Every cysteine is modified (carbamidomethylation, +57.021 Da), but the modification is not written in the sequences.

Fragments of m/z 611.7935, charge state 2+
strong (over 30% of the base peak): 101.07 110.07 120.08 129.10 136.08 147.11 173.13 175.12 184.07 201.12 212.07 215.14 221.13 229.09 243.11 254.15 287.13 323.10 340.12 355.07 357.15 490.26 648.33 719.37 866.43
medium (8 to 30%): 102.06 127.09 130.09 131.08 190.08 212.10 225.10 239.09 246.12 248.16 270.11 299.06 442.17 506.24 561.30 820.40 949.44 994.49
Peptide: NNQFASASLDR (almost certain)
PTMs: none
Formula: C50H79N17O19
Calculated mass: 1221.5738 Da
Matched intensity: 40%
Protein's organism: Equus caballus
Residues the ladder does not order: S8-D10
Fragment ions: 101.07 [Q immonium] | 120.08 [F immonium] | 175.12 [y(1)] | 212.07 [b(2)-NH3] | 229.09 [b(2)] | 340.12 [b(3)-NH3] | 357.15 [b(3)] | 490.26 [y(4)] | 561.30 [y(5)] | 648.33 [y(6)] | 719.37 [y(7)] | 866.43 [y(8)] | 994.49 [y(9)]

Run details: The sample is from Equus caballus. Digestion of the proteins employed trypsin. Spectrometer: Q Exactive.